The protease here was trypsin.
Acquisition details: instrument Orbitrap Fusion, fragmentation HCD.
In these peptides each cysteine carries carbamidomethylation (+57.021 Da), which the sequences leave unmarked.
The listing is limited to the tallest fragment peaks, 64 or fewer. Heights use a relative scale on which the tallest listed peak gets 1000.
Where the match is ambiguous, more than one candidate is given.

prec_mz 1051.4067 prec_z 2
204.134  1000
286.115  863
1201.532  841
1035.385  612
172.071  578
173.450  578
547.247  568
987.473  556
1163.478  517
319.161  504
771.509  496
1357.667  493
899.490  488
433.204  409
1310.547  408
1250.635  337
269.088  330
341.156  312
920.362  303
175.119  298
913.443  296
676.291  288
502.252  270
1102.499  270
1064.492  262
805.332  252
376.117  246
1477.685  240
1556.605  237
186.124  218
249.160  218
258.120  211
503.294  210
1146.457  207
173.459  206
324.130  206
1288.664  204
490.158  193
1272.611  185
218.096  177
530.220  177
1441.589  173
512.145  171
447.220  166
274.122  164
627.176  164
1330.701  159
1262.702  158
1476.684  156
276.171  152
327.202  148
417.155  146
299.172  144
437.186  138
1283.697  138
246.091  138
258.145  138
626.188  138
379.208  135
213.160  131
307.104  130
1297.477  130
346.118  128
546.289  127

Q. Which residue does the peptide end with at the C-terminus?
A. K = lysine.

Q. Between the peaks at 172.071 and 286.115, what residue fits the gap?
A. Difference 114.044, in line with asparagine (N) (residue mass 114.043).

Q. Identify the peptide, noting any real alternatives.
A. GNNMEDMFKDDEENNDGK (confidence 0.99)

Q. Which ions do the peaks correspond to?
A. 172.071: b2; 186.124: y2-H2O; 204.134: y2; 218.096: int NM-CO; 246.091: int NM; 258.120: a3; 269.088: b3-NH3; 276.171: int FK; 286.115: b3; 319.161: y3; 376.117: int MED; 417.155: b4; 433.204: y4; 490.158: int NMED; 530.220: y5-NH3; 547.247: y5; 676.291: y6; 805.332: y7; 920.362: y8; 1035.385: y9; 1146.457: y10-NH3; 1163.478: y10; 1297.477: b11; 1310.547: y11; 1441.589: y12; 1556.605: y13

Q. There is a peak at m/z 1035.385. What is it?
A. Peak at m/z 1035.385, assigned y9: the last 9 residues (DDEENNDGK), charge 1+.

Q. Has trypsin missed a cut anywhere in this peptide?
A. n = 1; after K9.

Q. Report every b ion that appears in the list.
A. b2, b3, b4 and b11.

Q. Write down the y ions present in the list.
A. y2, y3, y4, y5, y6, y7, y8, y9, y10, y11, y12 and y13.